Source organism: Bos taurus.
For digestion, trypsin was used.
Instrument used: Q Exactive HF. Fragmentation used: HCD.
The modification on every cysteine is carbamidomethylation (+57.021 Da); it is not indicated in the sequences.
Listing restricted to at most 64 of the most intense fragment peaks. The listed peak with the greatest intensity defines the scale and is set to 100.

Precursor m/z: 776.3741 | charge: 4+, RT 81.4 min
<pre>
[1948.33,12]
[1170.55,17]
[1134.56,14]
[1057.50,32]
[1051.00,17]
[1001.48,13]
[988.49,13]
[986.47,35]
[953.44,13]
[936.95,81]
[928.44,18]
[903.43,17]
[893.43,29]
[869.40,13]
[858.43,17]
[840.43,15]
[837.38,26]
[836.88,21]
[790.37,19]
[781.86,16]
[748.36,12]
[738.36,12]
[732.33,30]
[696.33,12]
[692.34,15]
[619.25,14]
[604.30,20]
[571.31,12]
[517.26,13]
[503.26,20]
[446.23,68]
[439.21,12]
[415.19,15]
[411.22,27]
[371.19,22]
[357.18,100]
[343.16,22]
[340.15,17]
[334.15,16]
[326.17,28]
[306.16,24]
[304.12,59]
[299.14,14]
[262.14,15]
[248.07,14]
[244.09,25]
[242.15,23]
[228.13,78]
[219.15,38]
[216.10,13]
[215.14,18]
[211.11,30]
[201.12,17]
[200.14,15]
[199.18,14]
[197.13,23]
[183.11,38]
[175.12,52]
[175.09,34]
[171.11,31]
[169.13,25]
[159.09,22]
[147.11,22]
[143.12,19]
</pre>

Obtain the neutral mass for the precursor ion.
The m/z less the proton mass (1.00728), all multiplied by 4, is 3101.467 Da.

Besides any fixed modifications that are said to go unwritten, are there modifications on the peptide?
No modifications to list.

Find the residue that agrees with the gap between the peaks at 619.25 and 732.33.
The residue mass of leucine or isoleucine (L/I) is 113.08, which matches the gap of 113.08.

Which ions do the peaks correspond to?
147.11 = y1+; 262.14 = y2+; 175.09 = y3++; 446.23 = y4+; 517.26 = y5+; 604.30 = y6+; 790.37 = y7+; 953.44 = y8+; 738.36 = y13++; 781.86 = y14++; 248.07 = b2+; 619.25 = b5+; 732.33 = b6+; 415.19 = b7++; 928.44 = b8+; 1057.50 = b9+; 326.17 = internal PVE; 343.16 = internal SAPS; 371.19 = internal ELQ; 159.09 = Imm-W

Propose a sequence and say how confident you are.
CSENKLPVELQELSGLSHQYWSAPSDK
Reliability: 99%

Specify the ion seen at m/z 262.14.
m/z 262.14 corresponds to y2+, i.e. the last 2 residues (DK), charge 1+.

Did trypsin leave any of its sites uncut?
The enzyme failed to cut after K5, giving a count of 1.

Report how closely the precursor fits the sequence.
The m/z calculates to 776.3764, so the error is -2.9 ppm.

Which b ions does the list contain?
b2, b5, b6, b7, b8 and b9.